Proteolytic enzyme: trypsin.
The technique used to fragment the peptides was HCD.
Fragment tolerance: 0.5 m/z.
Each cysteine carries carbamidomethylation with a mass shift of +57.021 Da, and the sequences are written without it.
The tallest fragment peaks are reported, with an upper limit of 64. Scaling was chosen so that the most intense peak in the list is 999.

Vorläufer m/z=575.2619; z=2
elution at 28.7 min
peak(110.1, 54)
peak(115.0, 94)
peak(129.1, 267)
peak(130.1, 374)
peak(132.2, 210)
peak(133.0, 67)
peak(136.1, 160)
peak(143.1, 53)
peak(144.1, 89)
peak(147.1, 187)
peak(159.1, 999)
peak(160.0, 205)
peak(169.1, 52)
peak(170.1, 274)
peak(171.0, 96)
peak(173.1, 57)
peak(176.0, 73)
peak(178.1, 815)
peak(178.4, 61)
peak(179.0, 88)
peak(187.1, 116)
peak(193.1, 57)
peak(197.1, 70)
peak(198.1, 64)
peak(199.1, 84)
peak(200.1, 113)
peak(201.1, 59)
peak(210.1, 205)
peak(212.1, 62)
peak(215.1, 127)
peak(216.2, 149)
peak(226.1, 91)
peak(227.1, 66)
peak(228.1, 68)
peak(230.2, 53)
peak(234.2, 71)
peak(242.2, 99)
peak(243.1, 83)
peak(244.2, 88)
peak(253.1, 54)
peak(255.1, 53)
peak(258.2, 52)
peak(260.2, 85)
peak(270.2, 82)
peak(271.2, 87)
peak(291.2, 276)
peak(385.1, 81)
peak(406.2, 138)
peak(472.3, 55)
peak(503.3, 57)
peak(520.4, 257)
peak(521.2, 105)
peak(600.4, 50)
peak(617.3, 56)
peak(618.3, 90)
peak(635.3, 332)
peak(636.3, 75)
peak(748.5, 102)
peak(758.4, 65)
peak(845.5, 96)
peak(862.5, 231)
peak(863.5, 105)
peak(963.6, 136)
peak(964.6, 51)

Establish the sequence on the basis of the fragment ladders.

The 2+ precursor ion, m/z 575.2619, has neutral mass 1148.509 Da.

The y series is read from the C-terminus and starts from water plus a proton (19.018):
y1 147.1: +128.1 = K/Q
y2 234.2: +87.1 = S
y3 291.2: +57.0 = G
y4 406.2: +115.0 = D
y5 520.4: +114.2 = N
y6 635.3: +114.9 = D
y7 748.5: +113.2 = L/I
y8 862.5: +114.0 = N
y9 963.6: +101.1 = T
From the end of the y ladder to the whole peptide (MH+): 185.9 = W

matched_peptide = WTNIDNDGSK; calculated_mass = 1148.510 Da. The masses do not tell L from I or K from Q, so that choice is not read from the ladders.

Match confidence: secure
Assigned peaks:
- y1-H2O, 129.1
- y1-NH3, 130.1
- y1, 147.1
- y2-H2O, 216.2
- y2, 234.2
- a2, 260.2
- b2-H2O, 270.2
- y3, 291.2
- b3-NH3, 385.1
- y4, 406.2
- y5-NH3, 503.3
- y5, 520.4
- y5 iso1, 521.2
- y6-H2O, 617.3
- y6-NH3, 618.3
- y6, 635.3
- y6 iso1, 636.3
- y7, 748.5
- y8-NH3, 845.5
- y8, 862.5
- y8 iso1, 863.5
- y9, 963.6
- y9 iso1, 964.6